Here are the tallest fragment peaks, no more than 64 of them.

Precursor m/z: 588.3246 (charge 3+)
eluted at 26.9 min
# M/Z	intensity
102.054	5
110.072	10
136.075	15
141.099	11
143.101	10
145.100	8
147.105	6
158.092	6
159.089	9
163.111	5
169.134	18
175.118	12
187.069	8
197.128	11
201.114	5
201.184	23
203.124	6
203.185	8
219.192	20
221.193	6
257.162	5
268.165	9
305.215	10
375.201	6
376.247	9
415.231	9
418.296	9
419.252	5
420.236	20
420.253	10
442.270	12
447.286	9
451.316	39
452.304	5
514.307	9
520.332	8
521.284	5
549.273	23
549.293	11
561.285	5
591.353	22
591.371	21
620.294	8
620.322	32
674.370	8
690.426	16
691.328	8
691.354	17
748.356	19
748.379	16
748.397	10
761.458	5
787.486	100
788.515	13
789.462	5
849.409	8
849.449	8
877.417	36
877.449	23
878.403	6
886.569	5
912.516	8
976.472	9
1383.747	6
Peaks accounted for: y1 +R (175.118), y4 +FVV (520.332), y5 +A (591.353), y6 +V (690.426), y7 +P (787.486), b1 +(itraq8)-D (420.236), b2 +E (549.273), b3 +A (620.322), b4 +A (691.354), b5 +G (748.379), b6 +E (877.417), b7 +V (976.472), y1-NH3 (158.092), y2-NH3 (257.162), a2 (521.284), internal PVA (268.165), internal PVAF (415.231), imm(E) (102.054)
Peptide call: (itraq8)-DEAAGEVPVAFVVR (very strong, 99%)
Modifications: an iTRAQ 8-plex tag on the N-terminus | Error: -2.7 ppm | Matched intensity: 42% | Bonds covered: 11 of 13 | Neutral mass: 1761.952 Da | Order taken from the database: F11-V13

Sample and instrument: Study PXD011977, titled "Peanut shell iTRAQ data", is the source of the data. This one is from Arachis hypogaea. Sample details: run type: fraction series; material: shell; extract: high-pH reversed-phase peptide fraction; itraq channels: mixed treatment conditions. The protein sample was treated with trypsin for digestion. Instrument = TripleTOF 5600.